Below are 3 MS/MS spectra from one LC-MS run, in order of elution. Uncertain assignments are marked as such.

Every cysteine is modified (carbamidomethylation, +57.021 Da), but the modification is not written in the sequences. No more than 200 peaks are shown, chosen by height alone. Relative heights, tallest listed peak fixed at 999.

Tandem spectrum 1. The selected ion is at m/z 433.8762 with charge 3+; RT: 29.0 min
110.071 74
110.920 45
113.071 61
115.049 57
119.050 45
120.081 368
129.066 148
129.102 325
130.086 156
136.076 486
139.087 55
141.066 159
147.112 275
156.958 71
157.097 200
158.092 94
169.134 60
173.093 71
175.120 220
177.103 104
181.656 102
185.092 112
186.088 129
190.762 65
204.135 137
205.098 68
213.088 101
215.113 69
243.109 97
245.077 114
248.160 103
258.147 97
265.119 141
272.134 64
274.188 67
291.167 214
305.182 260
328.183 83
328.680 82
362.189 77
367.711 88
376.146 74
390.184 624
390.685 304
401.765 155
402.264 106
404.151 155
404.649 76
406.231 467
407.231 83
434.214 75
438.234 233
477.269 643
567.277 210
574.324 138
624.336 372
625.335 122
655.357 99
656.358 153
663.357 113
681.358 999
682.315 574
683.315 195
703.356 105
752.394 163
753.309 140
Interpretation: no reliable match
Several fragments fit a peptide of similar m/z: GGAGFATGTK (2+), giving b2 115.049, y1 147.112, b3 186.088, b4 243.109, y2 248.160, y3 305.182, y4 406.231, y5 477.269, y6 624.336, y7 681.358, y8 752.394

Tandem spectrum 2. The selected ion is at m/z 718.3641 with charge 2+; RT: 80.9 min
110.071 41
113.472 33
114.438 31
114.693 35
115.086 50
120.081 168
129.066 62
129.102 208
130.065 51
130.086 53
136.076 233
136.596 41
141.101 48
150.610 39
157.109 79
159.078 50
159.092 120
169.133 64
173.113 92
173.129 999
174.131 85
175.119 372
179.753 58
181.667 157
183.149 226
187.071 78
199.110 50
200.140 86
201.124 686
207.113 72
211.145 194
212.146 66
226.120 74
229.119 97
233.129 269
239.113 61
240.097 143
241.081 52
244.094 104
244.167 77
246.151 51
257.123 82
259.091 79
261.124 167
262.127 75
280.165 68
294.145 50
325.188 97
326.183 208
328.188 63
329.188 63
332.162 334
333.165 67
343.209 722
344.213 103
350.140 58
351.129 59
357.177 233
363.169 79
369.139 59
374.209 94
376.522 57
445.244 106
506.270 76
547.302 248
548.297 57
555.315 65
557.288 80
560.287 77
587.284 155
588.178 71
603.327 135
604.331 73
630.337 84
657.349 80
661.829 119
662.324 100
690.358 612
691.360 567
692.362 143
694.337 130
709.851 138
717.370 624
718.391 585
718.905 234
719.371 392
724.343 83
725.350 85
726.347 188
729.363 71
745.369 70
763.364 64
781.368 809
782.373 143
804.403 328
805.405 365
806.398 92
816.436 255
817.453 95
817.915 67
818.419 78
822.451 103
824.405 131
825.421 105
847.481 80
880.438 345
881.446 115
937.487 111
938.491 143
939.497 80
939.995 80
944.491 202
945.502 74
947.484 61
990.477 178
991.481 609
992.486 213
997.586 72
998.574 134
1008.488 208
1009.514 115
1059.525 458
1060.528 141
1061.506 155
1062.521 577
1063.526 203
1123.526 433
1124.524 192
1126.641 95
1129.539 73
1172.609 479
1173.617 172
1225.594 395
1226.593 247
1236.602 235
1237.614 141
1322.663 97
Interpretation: LPYAWNPSYPAR with an M+1 precursor (strong)
Identified fragments:
* 343.209 = y3
* 717.370 = a6
* 690.358 = y6
* 991.481 = y8 13C
* 691.360 = y6 13C
* 175.119 = y1
* 805.405 = y7 13C
* 332.162 = int PYA
* 804.403 = y7
* 136.076 = imm. Y
* 183.149 = a2
* 992.486 = y8 13C2
* 326.183 = y3-NH3
* 211.145 = b2
* 990.477 = y8
* 1061.506 = y9
* 692.362 = y6 13C2
* 824.405 = b7-H2O
* 159.092 = imm. W
* 445.244 = b4
* 344.213 = y3 13C
* 374.209 = b3
* 157.109 = y1-H2O
* 506.270 = y4
* 745.369 = b6
* 333.165 = int PYA 13C
* 212.146 = b2 13C
* 246.151 = y2
Looks chimeric with: TVLDQVSM[Oxidation]GFPAR (2+), giving b2 201.124, y5 547.302, y6 694.337, y7 781.368, y8 880.438, y9 1008.488, y10 1123.526, y11 1236.602

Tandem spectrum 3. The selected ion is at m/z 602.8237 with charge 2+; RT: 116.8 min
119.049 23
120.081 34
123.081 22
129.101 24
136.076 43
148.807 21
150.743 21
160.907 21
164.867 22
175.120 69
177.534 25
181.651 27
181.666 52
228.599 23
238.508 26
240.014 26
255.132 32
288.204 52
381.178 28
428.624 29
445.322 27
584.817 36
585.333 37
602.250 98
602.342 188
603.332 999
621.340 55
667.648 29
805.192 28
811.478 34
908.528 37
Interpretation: no confident match

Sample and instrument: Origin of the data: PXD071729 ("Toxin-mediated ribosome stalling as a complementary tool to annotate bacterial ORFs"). This sample is of Mycobacterium tuberculosis H37Rv origin. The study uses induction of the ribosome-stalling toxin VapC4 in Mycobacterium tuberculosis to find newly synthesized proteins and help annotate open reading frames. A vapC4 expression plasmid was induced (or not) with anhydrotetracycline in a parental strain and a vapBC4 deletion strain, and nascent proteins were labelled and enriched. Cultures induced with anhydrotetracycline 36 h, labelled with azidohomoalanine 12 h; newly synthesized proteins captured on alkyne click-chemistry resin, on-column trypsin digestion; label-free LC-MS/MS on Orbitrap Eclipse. The peptides come from proteins digested with trypsin. Acquisition was done on Orbitrap Eclipse.